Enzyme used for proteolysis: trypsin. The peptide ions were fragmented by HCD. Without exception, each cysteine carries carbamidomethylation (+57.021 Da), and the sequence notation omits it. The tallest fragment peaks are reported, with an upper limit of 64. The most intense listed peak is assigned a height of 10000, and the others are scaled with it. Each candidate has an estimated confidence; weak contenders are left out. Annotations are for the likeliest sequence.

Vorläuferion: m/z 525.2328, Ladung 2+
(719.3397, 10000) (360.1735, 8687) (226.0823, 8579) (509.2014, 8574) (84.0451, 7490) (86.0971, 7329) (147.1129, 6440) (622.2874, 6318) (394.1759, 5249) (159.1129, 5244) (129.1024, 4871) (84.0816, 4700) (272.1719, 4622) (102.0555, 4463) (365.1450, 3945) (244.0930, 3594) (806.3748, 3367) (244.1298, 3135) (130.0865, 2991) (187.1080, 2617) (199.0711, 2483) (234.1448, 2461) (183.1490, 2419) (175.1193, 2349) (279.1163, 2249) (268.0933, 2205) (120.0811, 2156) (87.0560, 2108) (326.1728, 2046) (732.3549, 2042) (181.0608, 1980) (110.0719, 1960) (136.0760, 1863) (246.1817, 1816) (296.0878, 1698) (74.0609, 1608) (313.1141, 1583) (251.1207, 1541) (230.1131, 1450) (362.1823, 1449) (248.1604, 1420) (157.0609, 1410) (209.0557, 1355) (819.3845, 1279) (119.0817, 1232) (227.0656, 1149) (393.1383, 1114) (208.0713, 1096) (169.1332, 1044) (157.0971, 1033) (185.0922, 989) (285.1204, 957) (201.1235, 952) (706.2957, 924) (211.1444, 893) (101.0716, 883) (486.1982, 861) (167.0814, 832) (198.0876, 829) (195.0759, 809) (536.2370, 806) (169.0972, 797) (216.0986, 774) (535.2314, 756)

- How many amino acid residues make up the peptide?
  Number of residues: 9.

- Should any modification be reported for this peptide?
  No modification to report.

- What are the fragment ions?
  y6 (719.3397), y6²⁺ (360.1735), b2-H2O (226.0823), y4 (509.2014), imm(E-H2O) (84.0451), imm(L/I) (86.0971), y1 (147.1129), y5 (622.2874), y3 (394.1759), y1-H2O (129.1024), imm(K-NH3) (84.0816), a1 (102.0555), b2 (244.0930), y7 (806.3748), y1-NH3 (130.0865), y2 (234.1448), int PL-CO (183.1490), imm(N) (87.0560), int PLD (326.1728), b3-H2O (313.1141), b2-NH3 (227.0656), int SP-CO (157.0971), int SP (185.0922), int PL (211.1444), int PLDC (486.1982), int SP-H2O (167.0814), a2 (216.0986)

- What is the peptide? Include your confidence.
  - ENSPLDCSK	0.99

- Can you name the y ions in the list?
  y1, y2, y3, y4, y5, y6 and y7.

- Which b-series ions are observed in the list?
  b2.

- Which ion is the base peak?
  The signal at m/z 719.3397 is annotated y6: the last 6 residues (PLDCSK), charge 1+.